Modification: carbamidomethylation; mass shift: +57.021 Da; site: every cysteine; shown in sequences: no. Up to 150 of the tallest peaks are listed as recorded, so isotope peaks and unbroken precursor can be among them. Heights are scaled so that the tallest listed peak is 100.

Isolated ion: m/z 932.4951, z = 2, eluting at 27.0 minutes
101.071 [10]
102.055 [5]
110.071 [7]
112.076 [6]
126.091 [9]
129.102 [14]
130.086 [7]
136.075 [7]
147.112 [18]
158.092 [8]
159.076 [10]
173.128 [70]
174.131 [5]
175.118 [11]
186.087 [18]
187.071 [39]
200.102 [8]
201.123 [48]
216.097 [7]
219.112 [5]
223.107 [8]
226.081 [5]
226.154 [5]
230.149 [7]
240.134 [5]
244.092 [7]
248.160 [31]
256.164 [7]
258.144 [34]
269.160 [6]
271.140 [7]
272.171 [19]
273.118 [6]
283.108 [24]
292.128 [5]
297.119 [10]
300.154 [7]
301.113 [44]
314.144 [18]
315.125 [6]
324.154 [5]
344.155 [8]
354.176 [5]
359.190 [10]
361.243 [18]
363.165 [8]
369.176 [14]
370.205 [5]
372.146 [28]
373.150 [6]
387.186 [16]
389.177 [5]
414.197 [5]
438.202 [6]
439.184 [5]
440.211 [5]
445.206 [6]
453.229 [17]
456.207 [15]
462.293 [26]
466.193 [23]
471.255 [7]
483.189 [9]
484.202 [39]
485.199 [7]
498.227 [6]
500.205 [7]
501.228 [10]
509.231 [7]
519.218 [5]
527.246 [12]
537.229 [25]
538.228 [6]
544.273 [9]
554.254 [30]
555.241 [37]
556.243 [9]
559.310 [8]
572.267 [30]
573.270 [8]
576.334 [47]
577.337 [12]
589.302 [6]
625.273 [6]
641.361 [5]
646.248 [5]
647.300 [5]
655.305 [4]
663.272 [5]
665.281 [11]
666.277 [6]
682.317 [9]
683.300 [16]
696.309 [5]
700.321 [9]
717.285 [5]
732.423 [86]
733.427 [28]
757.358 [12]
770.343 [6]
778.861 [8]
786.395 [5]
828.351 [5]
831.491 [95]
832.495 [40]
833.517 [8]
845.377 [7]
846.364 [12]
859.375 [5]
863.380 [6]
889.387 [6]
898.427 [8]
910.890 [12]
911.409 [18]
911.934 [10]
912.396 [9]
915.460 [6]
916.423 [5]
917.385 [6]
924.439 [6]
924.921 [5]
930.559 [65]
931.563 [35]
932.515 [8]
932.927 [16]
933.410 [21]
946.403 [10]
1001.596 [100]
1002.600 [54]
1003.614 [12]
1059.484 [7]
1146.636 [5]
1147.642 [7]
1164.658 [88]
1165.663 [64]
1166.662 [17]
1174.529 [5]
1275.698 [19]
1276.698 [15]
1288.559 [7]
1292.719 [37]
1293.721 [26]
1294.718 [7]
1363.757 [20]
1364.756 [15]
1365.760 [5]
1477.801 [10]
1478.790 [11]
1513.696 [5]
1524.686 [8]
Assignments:
mz,ion
1001.60,y9
831.49,y7
1164.66,y10
732.42,y6
173.13,a2
930.56,y8
1165.66,y10 isotope
1002.60,y9 isotope
201.12,b2
576.33,y5
301.11,internal GEN
832.50,y7 isotope
484.20,b5-NH3
187.07,internal GE
555.24,b6-NH3
1292.72,y11
931.56,y8 isotope
258.14,b3
248.16,y2
554.25,b6-H2O
572.27,b6
733.43,y6 isotope
1293.72,y11 isotope
462.29,y4
1363.76,y12
1275.70,y11-NH3
147.11,y1
361.24,y3
186.09,internal NA
314.14,internal NAQ
1166.66,y10 2nd isotope
387.19,b4
683.30,b7-NH3
1276.70,y11-NH3 isotope
1364.76,y12 isotope
369.18,b4-H2O
129.10,y1-H2O
577.34,y5 isotope
846.36,b8-NH3
359.19,a4
1477.80,y13
159.08,internal GE-CO
101.07,Imm-Q
501.23,b5
556.24,b6-NH3 isotope
700.32,b7
682.32,b7-H2O
544.27,a6
363.17,internal AQY
200.10,internal AQ
559.31,y5-NH3
573.27,b6 isotope
158.09,internal NA-CO
244.09,internal EN
1147.64,y10-NH3
136.08,Imm-Y
271.14,internal K[+27.9949]N
471.26,internal VK[+27.9949]NT
300.15,internal LGE
230.15,a3
130.09,y1-NH3
256.16,internal VK[+27.9949]
216.10,internal NT
845.38,b8-H2O
1294.72,y11 2nd isotope
863.38,b8
174.13,a2 isotope
102.06,Imm-E
240.13,b3-H2O
370.21,internal VK[+27.9949]N
292.13,internal QY
1365.76,y12 2nd isotope
226.08,internal EN-H2O
414.20,internal LGEN
Proposed peptide: SLGENAQYAVVK[+27.9949]NTLTK
Certainty: 0.90
Modified residues: formylation on K12 | Theoretical neutral mass: 1862.9738 Da | Precursor error: +1.0 ppm | Bond coverage: 15 of 16 | Protein match: Large ribosomal subunit protein uL10 (rplJ, P41103) | Order taken from the database: S1-L2

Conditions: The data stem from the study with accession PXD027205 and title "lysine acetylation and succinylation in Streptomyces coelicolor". This sample is of Streptomyces coelicolor origin. The sample: strain: M145; material: mycelium cells; medium: TSB with 50 mM glucose; time: log phase, 2 days. Proteolysis: trypsin. MS/MS on Q Exactive HF-X, fragmentation by HCD.